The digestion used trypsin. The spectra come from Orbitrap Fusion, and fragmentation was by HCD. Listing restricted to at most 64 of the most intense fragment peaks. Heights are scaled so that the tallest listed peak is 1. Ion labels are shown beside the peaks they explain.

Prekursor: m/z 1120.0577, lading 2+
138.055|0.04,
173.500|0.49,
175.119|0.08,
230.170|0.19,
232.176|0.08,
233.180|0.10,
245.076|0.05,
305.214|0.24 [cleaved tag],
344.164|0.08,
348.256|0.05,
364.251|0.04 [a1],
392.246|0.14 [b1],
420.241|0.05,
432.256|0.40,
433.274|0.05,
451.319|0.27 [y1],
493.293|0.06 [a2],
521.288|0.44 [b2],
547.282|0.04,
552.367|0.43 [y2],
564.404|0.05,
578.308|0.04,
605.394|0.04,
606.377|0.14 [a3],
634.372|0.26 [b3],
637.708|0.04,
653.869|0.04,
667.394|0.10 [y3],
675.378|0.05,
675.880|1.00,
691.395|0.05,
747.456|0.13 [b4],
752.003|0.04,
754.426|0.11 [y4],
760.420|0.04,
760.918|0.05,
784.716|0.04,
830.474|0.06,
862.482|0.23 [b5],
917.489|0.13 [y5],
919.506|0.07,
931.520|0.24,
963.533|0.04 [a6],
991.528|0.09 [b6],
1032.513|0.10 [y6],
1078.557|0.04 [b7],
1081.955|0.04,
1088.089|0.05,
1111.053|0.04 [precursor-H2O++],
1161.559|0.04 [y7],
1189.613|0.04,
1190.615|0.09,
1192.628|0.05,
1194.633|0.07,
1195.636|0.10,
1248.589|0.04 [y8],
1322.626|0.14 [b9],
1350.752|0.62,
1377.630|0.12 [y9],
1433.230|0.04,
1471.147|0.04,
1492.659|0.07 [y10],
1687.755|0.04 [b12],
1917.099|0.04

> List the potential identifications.
[TMTpro]-SEILDESEDYSDTK[TMTpro]
Confidence: 99%
Close rivals: none

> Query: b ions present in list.
b1, b2, b3, b4, b5, b6, b7, b9 and b12.

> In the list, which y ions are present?
y1, y2, y3, y4, y5, y6, y7, y8, y9 and y10.

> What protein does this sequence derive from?
Metal transporter (Cnnm3, D4ACK7), residues 451 to 464.